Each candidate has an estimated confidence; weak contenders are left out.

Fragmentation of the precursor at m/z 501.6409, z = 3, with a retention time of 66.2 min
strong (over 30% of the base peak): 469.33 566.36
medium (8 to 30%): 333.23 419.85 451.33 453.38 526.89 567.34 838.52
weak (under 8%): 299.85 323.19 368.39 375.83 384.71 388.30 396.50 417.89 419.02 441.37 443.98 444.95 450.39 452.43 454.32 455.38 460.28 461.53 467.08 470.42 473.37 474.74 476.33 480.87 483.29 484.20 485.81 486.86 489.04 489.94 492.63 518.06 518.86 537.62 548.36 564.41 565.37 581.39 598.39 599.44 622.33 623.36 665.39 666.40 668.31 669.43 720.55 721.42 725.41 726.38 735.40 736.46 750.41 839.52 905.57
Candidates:
1. [TMTpro]-YLSGLVDK[TMTpro] [99%]
Modifications: a TMTpro tag on the N-terminus and a TMTpro tag on K8 | Calculated mass: 1501.9001 Da | Mass error: +0.5 ppm | Explained intensity: 67% | Cleavages seen: 5 of 7 | Protein: Phosphatidylinositol 4-kinase alpha (PI4KA, P42356) | Position in protein: 989-996 | Species: Homo sapiens | Neutral mass: 1501.901 Da | Order not fixed by the main ion series: Y1-L2, S3-G4
Peak assignments:
- y3(2+), 333.23
- b5(2+), 419.85
- y1, 451.33
- y1 13C, 452.43
- b6(2+), 469.33
- b7(2+), 526.89
- y2-H2O, 548.36
- y2, 566.36
- y2 13C, 567.34
- b2, 581.39
- y3, 665.39
- y3 13C, 666.40
- b4, 725.41
- b4 13C, 726.38
- b5, 838.52
- b5 13C, 839.52
- y6-NH3, 905.57

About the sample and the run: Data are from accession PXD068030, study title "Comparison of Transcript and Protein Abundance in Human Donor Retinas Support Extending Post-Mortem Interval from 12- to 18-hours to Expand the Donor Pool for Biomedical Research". The sample was taken from Homo sapiens. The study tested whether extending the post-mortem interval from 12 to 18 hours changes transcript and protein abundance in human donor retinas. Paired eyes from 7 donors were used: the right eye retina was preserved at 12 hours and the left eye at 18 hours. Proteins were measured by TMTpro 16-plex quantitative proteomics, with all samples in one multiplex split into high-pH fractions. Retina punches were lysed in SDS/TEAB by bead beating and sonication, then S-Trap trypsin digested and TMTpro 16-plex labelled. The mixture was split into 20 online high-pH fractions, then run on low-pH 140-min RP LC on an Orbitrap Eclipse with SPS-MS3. Experimental condition: material: retina (macular punch inferior to fovea); mixed in multiplex: post-mortem interval 12 h and 18 h, 7 donors; fraction: high pH fraction 32% acetonitrile. The proteins were cleaved with trypsin. MS instrument: Orbitrap Eclipse | fragmentation: CID. Expect fragment mass errors of up to 0.5 m/z.